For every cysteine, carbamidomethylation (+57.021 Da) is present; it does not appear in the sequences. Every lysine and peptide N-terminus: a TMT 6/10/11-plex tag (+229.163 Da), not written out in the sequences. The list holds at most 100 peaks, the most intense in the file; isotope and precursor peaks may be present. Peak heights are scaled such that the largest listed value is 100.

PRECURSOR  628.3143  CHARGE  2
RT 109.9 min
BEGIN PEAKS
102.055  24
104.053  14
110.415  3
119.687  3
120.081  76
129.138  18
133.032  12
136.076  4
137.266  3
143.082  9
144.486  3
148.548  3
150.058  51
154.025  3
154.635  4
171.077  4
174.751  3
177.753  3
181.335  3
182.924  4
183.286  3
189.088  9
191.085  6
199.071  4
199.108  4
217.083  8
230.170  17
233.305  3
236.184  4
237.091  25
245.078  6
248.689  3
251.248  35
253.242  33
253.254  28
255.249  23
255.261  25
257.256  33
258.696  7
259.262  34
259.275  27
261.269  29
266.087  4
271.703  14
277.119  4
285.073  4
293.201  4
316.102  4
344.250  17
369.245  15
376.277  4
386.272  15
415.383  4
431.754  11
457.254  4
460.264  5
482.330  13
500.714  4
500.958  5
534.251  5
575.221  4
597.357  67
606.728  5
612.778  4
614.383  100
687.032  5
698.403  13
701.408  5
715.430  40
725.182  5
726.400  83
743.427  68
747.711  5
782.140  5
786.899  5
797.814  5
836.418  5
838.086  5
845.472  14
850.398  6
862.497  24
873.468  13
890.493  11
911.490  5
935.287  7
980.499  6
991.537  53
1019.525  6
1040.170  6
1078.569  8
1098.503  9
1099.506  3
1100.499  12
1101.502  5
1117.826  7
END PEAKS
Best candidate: RIDEFESM, 98%
Modifications: only the fixed ones
Formula: C51[13C]4H87N12[15N]O18S
Monoisotopic mass: 1254.6117 Da
Precursor error: +1.8 ppm
Intensity explained: 50%
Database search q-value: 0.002
Neutral mass: 1254.614 Da
Order not fixed by the main ion series: I2-D3
Matched peaks:
  150.058 y1 +M
  237.091 y2 +S
  386.272 b1 +R
  614.383 b3 +ID
  743.427 b4 +E
  890.493 b5 +F
  482.330 b2-17
  597.357 b3-17
  726.400 b4-17
  873.468 b5-17
  715.430 a4
  862.497 a5
  189.088 ES-28 internal
  199.071 ES-18 internal
  217.083 ES internal
  245.078 DE internal
  277.119 EF internal
  102.055 E immonium
  104.053 M immonium
  120.081 F immonium
  230.170 intact tag
  129.138 tag reporter

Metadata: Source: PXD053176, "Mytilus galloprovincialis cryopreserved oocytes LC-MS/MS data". Species: Mytilus galloprovincialis. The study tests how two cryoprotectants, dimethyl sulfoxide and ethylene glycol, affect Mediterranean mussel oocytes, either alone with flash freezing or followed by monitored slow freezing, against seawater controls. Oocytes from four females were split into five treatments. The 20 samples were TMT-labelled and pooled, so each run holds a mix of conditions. Experimental condition: material: oocytes; multiplexed conditions: seawater control, DMSO 1.5 M, ethylene glycol 1.5 M, each cryoprotectant with flash freezing or monitored slow freezing; fraction: 2. Protein cleavage by trypsin. Run on LTQ Orbitrap Elite.